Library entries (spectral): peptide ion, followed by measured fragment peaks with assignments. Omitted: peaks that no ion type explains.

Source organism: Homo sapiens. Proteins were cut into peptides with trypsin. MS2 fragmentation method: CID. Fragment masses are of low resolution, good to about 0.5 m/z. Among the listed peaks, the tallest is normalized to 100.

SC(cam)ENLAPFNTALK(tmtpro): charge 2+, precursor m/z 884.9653
451.46 11 y1
474.25 4 b4-17
548.00 3 y7^2+
564.55 7 y2
583.53 2 y8^2+
586.36 3 b5-18
604.35 8 b5
635.56 4 y3
657.41 7 b6-18
658.35 12 b6-17
675.45 18 b6
676.38 2 b6 isotope
736.72 4 y4
850.71 3 y5
1076.90 3 y7-18
1094.91 100 y7
1095.85 8 y7 isotope
1134.68 2 b10
1165.93 19 y8
1205.74 4 b11
1261.93 3 y9-17
1279.04 2 y9
1318.86 5 b12
Confidence: very strong

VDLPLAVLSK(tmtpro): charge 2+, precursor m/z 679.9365
451.38 74 y1
452.41 7 y1 isotope
516.46 58 y7^2+
538.41 100 y2 or b5
572.91 20 y8^2+
609.43 20 b6
610.42 4 b6 isotope
651.50 70 y3
652.52 11 y3 isotope
670.93 25 prec-18^2+
690.48 12 b7-18
708.54 35 b7
750.61 35 y4
751.58 4 y4 isotope
821.58 56 y5
822.57 8 y5 isotope
890.64 22 b9-18
908.59 28 b9
909.63 8 b9 isotope
Confidence: very strong